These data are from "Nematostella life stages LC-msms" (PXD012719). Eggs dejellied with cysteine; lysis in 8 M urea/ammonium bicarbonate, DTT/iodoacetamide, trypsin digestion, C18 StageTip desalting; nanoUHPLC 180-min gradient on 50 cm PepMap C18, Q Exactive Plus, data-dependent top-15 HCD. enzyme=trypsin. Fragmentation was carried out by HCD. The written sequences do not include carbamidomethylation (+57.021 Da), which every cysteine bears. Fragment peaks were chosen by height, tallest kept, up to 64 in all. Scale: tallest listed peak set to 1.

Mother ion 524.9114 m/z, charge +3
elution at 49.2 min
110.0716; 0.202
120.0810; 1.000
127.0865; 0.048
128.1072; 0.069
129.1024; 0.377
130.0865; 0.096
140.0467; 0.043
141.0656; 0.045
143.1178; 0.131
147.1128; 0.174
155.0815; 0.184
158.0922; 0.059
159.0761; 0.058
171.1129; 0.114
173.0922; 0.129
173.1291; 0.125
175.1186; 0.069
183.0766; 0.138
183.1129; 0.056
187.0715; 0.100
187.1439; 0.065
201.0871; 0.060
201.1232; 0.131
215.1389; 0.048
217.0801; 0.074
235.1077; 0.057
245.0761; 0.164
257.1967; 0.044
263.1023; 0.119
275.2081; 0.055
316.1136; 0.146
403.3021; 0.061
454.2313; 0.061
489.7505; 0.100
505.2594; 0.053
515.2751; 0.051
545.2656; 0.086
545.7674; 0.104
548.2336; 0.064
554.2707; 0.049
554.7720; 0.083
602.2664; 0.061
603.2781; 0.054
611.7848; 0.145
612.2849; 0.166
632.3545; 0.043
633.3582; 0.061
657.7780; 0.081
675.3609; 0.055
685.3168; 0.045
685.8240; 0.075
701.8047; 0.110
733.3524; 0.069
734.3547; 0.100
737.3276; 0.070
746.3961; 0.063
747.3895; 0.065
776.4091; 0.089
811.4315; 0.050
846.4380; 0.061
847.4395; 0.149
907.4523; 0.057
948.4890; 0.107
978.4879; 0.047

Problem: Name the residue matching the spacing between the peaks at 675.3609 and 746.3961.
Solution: Gap of 71.0352 observed, consistent with residue mass 71.0371 for alanine (A).

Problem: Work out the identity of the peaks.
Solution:
imm(H): 110.0716
a2: 143.1178
y1-NH3: 158.0922
b2: 171.1129
y1: 175.1186
y4: 505.2594
y10++: 602.2664
y11-NH3++: 657.7780
y6: 675.3609
y12++: 701.8047
y13++: 737.3276
y7: 746.3961

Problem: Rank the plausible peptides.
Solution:
1) VAAQCCHAAVGLCR (99%)

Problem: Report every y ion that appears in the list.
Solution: y1, y4, y6, y7, y10, y12 and y13.

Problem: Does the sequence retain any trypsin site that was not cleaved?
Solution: No.